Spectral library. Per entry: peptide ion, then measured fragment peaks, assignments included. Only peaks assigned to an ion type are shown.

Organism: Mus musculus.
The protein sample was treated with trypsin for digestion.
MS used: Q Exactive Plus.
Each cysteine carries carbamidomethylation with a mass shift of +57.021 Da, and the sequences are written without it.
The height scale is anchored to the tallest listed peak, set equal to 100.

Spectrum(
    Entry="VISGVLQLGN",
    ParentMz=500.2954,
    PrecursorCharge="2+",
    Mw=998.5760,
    productMz=[72.081, 84.045, 86.097, 87.056, 101.071, 127.050, 133.061, 145.060, 171.112, 173.055, 185.164, 190.082, 213.159, 214.155, 226.117, 242.150, 244.128, 258.145, 286.138, 299.171, 303.167, 329.217, 339.201, 341.217, 355.232, 357.213, 413.213, 414.197, 428.285, 431.224, 438.269, 456.280, 541.374, 544.307, 569.362, 697.421],
    rel=[38, 8, 100, 14, 10, 2, 93, 3, 5, 49, 58, 45, 25, 2, 2, 30, 30, 2, 2, 2, 13, 9, 11, 2, 6, 29, 5, 2, 9, 3, 2, 21, 2, 2, 5, 6],
    label=["imm(V)", "imm(Q-17)", "imm(L/I)", "imm(N)", "imm(Q)", "internal SG-18", "y1", "internal SG", "internal LG", "y2-17", "a2", "y2", "b2", "internal LQ-28", "internal SGV-18", "internal LQ", "internal SGV", "internal ISG", "y3-17", "internal QLG", "y3", "a4", "b4-18", "internal VLQ", "internal LQL", "b4", "y4-18", "y4-17", "a5", "y4", "b5-18", "b5", "a6", "y5", "b6", "b7"]
)
P(correct): 0.99